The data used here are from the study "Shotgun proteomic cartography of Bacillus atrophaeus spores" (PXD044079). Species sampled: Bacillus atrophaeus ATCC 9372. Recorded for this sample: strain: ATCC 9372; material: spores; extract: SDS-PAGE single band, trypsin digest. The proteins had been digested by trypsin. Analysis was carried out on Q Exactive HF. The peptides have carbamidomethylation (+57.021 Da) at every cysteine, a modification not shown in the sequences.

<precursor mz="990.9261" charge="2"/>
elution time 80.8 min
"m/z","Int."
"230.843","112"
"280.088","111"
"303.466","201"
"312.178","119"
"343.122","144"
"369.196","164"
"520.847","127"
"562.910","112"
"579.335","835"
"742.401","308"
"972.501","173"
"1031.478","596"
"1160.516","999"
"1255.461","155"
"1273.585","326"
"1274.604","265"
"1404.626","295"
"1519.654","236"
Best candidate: DGTSTDMIECEYPLGHR
Confidence in the match: 99%
Close rivals: none close
Modifications: only the fixed ones
Molecular formula: C81H125N23O31S2
Precursor mass error: +1.2 ppm
Intensity explained: 76%
Cleavages seen: 9 of 16
Source protein: 2-methylcitrate dehydratase (prpD, A0ABM5LYS3)
Protein positions: 408-424
Taxon: Bacillus atrophaeus
Marked peaks: 312.178 y2 | 343.122 b4-H2O | 369.196 y3 | 579.335 y5 | 742.401 y6 | 1031.478 y8 | 1160.516 y9 | 1273.585 y10 | 1404.626 y11 | 1519.654 y12